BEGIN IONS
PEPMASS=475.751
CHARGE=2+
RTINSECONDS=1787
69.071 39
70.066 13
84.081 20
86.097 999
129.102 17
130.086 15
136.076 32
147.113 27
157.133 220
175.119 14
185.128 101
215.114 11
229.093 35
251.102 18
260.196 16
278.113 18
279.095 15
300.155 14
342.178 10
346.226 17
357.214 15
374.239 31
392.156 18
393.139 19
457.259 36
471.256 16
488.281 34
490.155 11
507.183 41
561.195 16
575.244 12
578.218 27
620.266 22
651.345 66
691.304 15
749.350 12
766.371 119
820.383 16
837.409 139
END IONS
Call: IADYNNIK - firm, 99%
Mods: none
Theoretical neutral mass: 949.4869 Da
Intensity explained: 91%
Backbone bonds with an ion: 7 of 7
Fragment ions:
  86.097 L/I immonium
  157.133 a2
  837.409 y7
  766.371 y6
  185.128 b2
  651.345 y5
  507.183 internal-DYNN
  229.093 internal-NN
  488.281 y4
  136.076 Y immonium
  374.239 y3
  147.113 y1
  84.081 K-NH3 immonium
  393.139 internal-DYN
  278.113 internal-YN
  251.102 internal-DY-CO
  392.156 internal-YNN
  129.102 y1-H2O
  471.256 y4-NH3
  260.196 y2
  820.383 y7-NH3
  279.095 internal-DY
  691.304 b6
  357.214 y3-NH3
  130.086 y1-NH3
  300.155 b3
  749.350 y6-NH3
  342.178 internal-NNI

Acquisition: Source species: Xenopus laevis. The protein sample was treated with trypsin for digestion. Analysis was carried out on Q Exactive Plus.